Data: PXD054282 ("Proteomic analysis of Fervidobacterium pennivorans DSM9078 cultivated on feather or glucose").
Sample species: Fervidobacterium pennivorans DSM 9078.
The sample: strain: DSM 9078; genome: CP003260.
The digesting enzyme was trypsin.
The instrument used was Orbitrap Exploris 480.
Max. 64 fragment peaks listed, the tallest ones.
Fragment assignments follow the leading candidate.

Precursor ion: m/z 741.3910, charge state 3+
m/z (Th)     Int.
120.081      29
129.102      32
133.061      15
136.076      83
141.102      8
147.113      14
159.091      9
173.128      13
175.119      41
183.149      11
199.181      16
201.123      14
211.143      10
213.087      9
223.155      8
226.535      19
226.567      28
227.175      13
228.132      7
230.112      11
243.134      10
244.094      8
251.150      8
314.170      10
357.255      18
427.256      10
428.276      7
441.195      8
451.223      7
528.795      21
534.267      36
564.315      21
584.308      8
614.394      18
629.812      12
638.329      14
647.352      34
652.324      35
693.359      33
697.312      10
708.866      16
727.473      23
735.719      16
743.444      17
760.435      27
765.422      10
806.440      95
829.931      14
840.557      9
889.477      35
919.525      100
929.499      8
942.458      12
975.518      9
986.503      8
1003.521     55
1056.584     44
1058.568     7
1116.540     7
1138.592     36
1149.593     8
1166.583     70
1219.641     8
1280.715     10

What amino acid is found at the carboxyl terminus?
Arginine [R].

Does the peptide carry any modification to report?
Nope.

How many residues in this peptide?
Length: 17 residues.

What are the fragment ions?
| m/z | ion |
|---|---|
| 175.119 | y1 +R |
| 564.315 | y4 +LFE |
| 693.359 | y5 +E |
| 806.440 | y6 +L |
| 919.525 | y7 +L |
| 1056.584 | y8 +H |
| 528.795 | y8(2+) |
| 1219.641 | y9 +Y |
| 534.267 | b4 |
| 647.352 | b5 +I |
| 760.435 | b6 +I |
| 889.477 | b7 +E |
| 1003.521 | b8 +N |
| 1166.583 | b9 +Y |
| 652.324 | b10(2+) +H |
| 708.866 | b11(2+) +L |
| 829.931 | b13(2+) +LE |
| 120.081 | b2-NH3(2+) |
| 986.503 | b8-NH3 |
| 1138.592 | a9 |
| 735.719 | p-NH3(3+) |
| 199.181 | int II-CO |
| 223.155 | int HL-CO |
| 227.175 | int II |
| 243.134 | int IE |
| 244.094 | int EN |
| 251.150 | int HL |
| 136.076 | imm(Y) |

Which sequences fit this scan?
1. RVYDIIENYHLLELFER (99%)

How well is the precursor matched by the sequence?
Since the calculated m/z is 741.3917, the error works out to -0.9 ppm.

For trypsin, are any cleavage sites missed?
1, C-terminal to R1.

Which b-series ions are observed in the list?
b4, b5, b6, b7, b8, b9, b10, b11 and b13.